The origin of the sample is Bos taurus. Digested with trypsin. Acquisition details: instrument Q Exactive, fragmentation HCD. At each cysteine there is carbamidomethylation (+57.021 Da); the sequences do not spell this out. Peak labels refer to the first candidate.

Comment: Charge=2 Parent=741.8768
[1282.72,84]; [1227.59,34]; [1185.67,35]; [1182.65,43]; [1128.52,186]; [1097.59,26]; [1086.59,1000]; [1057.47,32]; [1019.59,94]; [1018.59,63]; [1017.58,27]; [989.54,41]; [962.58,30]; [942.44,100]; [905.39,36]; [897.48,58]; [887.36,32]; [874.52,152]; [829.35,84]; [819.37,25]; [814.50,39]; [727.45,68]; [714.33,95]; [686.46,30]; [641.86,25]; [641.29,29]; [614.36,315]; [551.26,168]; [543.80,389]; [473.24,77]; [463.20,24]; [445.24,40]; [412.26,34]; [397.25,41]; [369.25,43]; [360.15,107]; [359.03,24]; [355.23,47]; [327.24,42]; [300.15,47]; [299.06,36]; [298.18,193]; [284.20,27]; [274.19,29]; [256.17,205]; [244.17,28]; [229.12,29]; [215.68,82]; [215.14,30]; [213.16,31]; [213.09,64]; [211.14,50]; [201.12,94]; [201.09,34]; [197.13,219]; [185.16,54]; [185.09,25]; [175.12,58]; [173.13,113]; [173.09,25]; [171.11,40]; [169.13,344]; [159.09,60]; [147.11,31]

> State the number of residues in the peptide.
Residue count: 12.

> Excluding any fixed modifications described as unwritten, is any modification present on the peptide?
No.

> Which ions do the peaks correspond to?
147.11 -> y1; 159.09 -> imm W; 256.17 -> b3; 327.24 -> a4; 355.23 -> b4; 551.26 -> y4; 714.33 -> y5; 829.35 -> y6; 942.44 -> y7; 1128.52 -> y8; 1227.59 -> y9

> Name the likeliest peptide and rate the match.
AALVWLDYPCFK, secure
Further peaks fit a co-eluting peptide: SLPVPDFLPTQLR (2+), giving 175.12 -> y1; 201.12 -> b2; 298.18 -> b3; 397.25 -> b4; 614.36 -> y5; 727.45 -> y6; 874.52 -> y7; 989.54 -> y8; 1086.59 -> y9; 1185.67 -> y10; 1282.72 -> y11